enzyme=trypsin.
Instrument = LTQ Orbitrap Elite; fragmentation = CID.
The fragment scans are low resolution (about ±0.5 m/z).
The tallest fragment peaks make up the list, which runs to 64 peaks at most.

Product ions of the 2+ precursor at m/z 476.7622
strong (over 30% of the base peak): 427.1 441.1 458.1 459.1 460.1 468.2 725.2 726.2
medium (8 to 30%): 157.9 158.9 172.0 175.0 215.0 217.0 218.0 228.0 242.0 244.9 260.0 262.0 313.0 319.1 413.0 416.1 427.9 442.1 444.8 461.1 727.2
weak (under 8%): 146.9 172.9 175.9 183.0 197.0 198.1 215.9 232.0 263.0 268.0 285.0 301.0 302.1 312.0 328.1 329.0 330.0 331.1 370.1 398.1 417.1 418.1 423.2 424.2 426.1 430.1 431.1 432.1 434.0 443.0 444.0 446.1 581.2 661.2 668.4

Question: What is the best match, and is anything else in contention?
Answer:
1. VKGSSSM(+15.99)LK | 99%

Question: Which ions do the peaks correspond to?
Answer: y1 146.9, b2 228.0, y2-H2O 242.0, y2 260.0, b3-NH3 268.0, b3 285.0, y8++ 427.1, b5-H2O 441.1, b5 459.1, b5 isotope 460.1, y5 581.2, y7 725.2, y7 isotope 726.2

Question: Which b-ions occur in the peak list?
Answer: b2, b3 and b5.

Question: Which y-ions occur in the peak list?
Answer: y1, y2, y5, y7 and y8.